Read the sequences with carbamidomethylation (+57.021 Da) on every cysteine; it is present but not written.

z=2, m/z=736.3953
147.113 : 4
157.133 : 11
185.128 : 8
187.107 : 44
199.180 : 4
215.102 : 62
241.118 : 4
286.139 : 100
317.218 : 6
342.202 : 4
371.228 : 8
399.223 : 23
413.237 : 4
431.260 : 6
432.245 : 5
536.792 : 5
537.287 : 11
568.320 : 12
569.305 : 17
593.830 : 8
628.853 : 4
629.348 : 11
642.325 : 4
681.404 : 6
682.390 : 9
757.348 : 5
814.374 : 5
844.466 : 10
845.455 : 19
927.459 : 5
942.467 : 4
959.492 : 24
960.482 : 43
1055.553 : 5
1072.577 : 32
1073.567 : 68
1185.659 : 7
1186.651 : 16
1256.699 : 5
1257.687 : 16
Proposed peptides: {"DVAILDYIHN(deam)GLK": "confident, 99%"}
PTMs: deamidation on N10
Chemical formula: C67H106N16O21
Error: +2.9 ppm
Intensity explained: 79%
Backbone bonds with an ion: 10 of 12
Protein match: Ubiquitin carboxyl-terminal hydrolase 38 (USP38, Q8NB14)
Position in protein: 100-112
Taxon: Homo sapiens
Observed mass: 1470.776 Da
Order not fixed by the main ion series: D1-V2, G11-L12
Matched peaks:
  147.113 y1
  157.133 int. AI-CO
  185.128 int. AI
  187.107 a2
  215.102 b2
  286.139 b3
  317.218 y3
  342.202 int. ILD
  371.228 a4
  399.223 b4
  413.237 int. AILD
  432.245 y4
  537.287 y9++
  569.305 y5
  593.830 y10++
  629.348 y11++
  682.390 y6
  845.455 y7
  942.467 y8-H2O
  960.482 y8
  1055.553 y9-H2O
  1073.567 y9
  1186.651 y10
  1257.687 y11

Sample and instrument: Origin (species): Homo sapiens. The digesting enzyme was trypsin. Fragmentation: HCD.